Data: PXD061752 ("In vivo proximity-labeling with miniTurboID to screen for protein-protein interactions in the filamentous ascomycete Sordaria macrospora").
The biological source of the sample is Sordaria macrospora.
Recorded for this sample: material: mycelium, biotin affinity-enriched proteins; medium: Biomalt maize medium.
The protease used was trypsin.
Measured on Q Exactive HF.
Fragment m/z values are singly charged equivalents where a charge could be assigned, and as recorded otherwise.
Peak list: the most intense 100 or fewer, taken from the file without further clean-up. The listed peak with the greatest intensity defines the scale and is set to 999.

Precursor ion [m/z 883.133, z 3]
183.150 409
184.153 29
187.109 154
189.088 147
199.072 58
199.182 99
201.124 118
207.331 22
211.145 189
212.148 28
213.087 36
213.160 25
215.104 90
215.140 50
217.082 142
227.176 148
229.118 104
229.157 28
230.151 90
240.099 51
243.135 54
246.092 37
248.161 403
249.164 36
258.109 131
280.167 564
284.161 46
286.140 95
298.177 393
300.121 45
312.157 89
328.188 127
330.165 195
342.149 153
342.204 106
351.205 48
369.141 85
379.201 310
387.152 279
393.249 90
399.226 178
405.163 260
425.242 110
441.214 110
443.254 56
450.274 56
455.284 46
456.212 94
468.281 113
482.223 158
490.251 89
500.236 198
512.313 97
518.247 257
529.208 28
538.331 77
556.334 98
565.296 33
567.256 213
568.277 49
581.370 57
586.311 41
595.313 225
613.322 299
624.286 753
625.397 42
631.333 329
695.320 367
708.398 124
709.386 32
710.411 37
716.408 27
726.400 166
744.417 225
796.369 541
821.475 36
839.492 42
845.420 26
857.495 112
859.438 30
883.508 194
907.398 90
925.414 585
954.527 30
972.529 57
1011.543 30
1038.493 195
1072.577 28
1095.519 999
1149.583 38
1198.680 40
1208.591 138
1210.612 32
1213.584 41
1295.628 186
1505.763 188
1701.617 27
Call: STSEILLLDVAPLSLGIETAGGMMTK (0.99)
Modified residues: none
Chemical formula: C115H199N27O39S2
Backbone bonds with an ion: 19 of 25
Protein match: Heat shock protein 70 (SMACR_08900, A0A8S8ZGZ7)
Position in protein: 386-411
Neutral mass: 2646.377 Da
Marked peaks: y11+ (1095.519), y6+ (624.286), y9+ (925.414), PLS-H2O internal (280.167), y8+ (796.369), PL-CO internal (183.150), y2+ (248.161), PLS internal (298.177), y7+ (695.320), b6+ (631.333), y3+ (379.201), b6-H2O+ (613.322), b4-H2O+ (387.152), b4+ (405.163), b5+ (518.247), b7+ (744.417), y5+ (567.256), b5-H2O+ (500.236), SEI internal (330.165), y10+ (1038.493), PL internal (211.145), y15+ (1505.763), y13+ (1295.628), LDVA internal (399.226), b7-H2O+ (726.400), DV-CO internal (187.109), IL internal (227.176), b2+ (189.088), SE internal (217.082), y12+ (1208.591), b3-H2O+ (258.109), LDV internal (328.188), LS internal (201.124), PLSLG internal (468.281), b8+ (857.495), LLD internal (342.204), LD internal (229.118), IL-CO internal (199.182), DVA internal (286.140), y9-H2O+ (907.398), y2-H2O+ (230.151), DV internal (215.104), SEI-H2O internal (312.157), a5+ (490.251), SE-H2O internal (199.072), b9+ (972.529), PLSLGI internal (581.370), SEIL internal (443.254), EI internal (243.135), EI-CO internal (215.140), LLLD internal (455.284), b8-H2O+ (839.492), GGM internal (246.092), y2+ isotope (249.164), b9-H2O+ (954.527), PL-CO internal isotope (184.153), PL internal isotope (212.148)